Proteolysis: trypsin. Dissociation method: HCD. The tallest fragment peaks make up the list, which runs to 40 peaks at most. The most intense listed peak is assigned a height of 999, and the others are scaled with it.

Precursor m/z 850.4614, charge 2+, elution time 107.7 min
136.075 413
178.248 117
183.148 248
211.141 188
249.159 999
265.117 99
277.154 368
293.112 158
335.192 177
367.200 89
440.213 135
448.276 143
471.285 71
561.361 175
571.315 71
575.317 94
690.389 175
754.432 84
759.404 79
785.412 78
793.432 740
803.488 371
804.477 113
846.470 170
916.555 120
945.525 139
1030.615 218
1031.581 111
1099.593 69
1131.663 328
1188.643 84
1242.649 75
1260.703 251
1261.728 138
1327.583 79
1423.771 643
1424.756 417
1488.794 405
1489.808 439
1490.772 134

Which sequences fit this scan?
{"YIYETNILELLSTK": "high, 99%"}

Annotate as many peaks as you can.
{"335.19": "y3", "448.28": "y4", "561.36": "y5", "803.49": "y7", "1030.62": "y9", "1131.66": "y10", "1260.70": "y11", "1423.77": "y12", "277.15": "b2", "440.21": "b3", "249.16": "a2", "265.12": "internal-YE-CO", "293.11": "internal-YE", "136.08": "imm Y"}

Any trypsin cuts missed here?
No missed cleavages.

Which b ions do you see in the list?
b2 and b3.

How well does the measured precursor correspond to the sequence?
+0.1 ppm, based on a calculated m/z of 850.4613.

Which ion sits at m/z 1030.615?
Peak m/z 1030.615 -> y9: the last 9 residues (NILELLSTK), charge 1+.